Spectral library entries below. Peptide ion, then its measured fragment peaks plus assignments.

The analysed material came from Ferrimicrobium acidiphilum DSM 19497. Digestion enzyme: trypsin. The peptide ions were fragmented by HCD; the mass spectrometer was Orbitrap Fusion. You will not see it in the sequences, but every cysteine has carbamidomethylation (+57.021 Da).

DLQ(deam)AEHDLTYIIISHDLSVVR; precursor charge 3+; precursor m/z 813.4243
173.386 <270>; 173.405 <183>; 175.118 <103> = y1; 201.122 <176> = a2; 203.104 <67>; 229.118 <121> = b2; 358.163 <97> = b3; 413.231 <171> = y7(2+)
456.749 <190> = y8(2+); 513.291 <195> = y9(2+); 569.830 <94> = y10(2+); 573.371 <175> = y5; 585.259 <160> = b10-18(2+); 594.266 <60> = b10(2+); 594.761 <71>; 627.679 <85>
650.811 <150> = b11(2+); 688.400 <309> = y6; 694.373 <168> = y18(3+); 694.706 <265> = y18(3+) M+1; 707.349 <70> = b12(2+); 707.859 <76>; 731.376 <81>; 737.390 <148> = y19(3+)
737.722 <269> = y19(3+) M+1; 758.940 <58>; 764.384 <89>; 775.081 <123> = y20(3+); 775.417 <230> = y20(3+) M+1; 778.755 <88>; 807.421 <196> = b14(2+); 807.755 <367> = prec-17(3+)
807.907 <56>; 810.328 <82> = b7; 825.458 <404> = y7; 867.446 <101>; 872.487 <129> = y15(2+); 872.988 <207> = y15(2+) M+1; 912.490 <999> = y8; 923.408 <63> = b8
933.447 <130> = b16(2+); 941.015 <446> = y16(2+); 965.547 <58>; 989.979 <73> = b17(2+); 1005.534 <262> = y17(2+); 1006.467 <136>; 1024.455 <183> = b9; 1025.569 <565> = y9
1034.014 <80>; 1041.061 <242> = y18(2+); 1041.557 <341> = y18(2+) M+1; 1074.033 <65> = b19-18(2+); 1105.574 <128> = y19(2+); 1106.079 <204> = y19(2+) M+1; 1133.081 <101>; 1138.656 <326> = y10
1169.513 <217> = b10-18; 1187.520 <403> = b10; 1252.744 <62>; 1300.607 <479> = b11; 1413.690 <278> = b12; 1526.779 <100> = b13; 1527.774 <124> = b13 M+1; 1595.808 <101> = b14-18
How sure: 99%

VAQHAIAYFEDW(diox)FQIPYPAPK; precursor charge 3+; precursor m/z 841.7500
244.166 <159> = y2; 261.125 <60> = int PY; 412.257 <283> = y4; 429.215 <84> = int PYPA; 451.319 <58>; 522.357 <113>; 620.352 <143> = b6; 672.374 <999> = y6
691.394 <162> = b7; 732.338 <146> = b12(2+); 747.477 <70>; 755.372 <71>; 768.495 <112>; 785.460 <262> = y7; 803.424 <76>; 854.457 <333> = b8
881.580 <74>; 896.488 <88> = y8-17; 913.516 <259> = y8; 946.456 <65>; 1001.521 <154> = b9; 1060.573 <114>; 1130.570 <154> = b10; 1131.590 <95>
1245.596 <126> = b11; 1262.624 <118>; 1393.690 <119> = y11; 1452.884 <73>; 1463.666 <154> = b12; 1464.646 <98>; 1610.757 <75>; 1664.265 <72>
1851.880 <87> = b15
How sure: 90%

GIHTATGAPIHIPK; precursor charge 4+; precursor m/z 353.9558
129.065 <145> = int GA; 129.102 <216> = y1-18; 130.086 <104> = y1-17; 143.118 <613> = a2; 147.113 <176> = y1; 159.076 <228> = int TG; 169.133 <77>; 173.396 <252>
183.149 <406> = int PI-28; 204.622 <151>; 211.143 <96> = int PI; 217.629 <184>; 223.155 <312> = int IH-28; 226.155 <249> = y2-18; 226.634 <471>; 239.114 <225> = int HT
244.166 <999> = y2; 247.658 <127> = y4(2+); 251.150 <713> = int IH; 254.647 <79>; 268.154 <133>; 268.643 <101>; 277.158 <133>; 279.145 <154>
282.151 <94> = b6-18(2+); 286.844 <76>; 290.161 <144> = b3-18; 308.172 <256> = b3; 310.661 <81> = b7-18(2+); 312.179 <112>; 334.186 <105>; 343.722 <144>
348.203 <647> = int PIH; 357.250 <212> = y3; 364.235 <275> = int IHI; 365.194 <100>; 388.246 <119> = y7(2+); 391.209 <186> = b4-18; 392.229 <386>; 402.900 <83>
409.221 <250> = b4; 416.756 <115> = y8(2+); 433.293 <135>; 434.724 <93>; 450.209 <113>; 452.262 <98> = a5; 461.288 <450> = int PIHI; 462.248 <220> = b5-18
465.242 <72>; 468.223 <90>; 480.256 <167> = b5; 484.227 <108>; 494.309 <435> = y4; 503.235 <80>; 521.248 <203>; 539.257 <69>
563.296 <71> = b6-18; 589.349 <117>; 602.305 <78>; 607.393 <307> = y5; 620.315 <177> = b7-18; 638.327 <73> = b7; 691.358 <175> = b8-18; 704.446 <495> = y6
How sure: 99%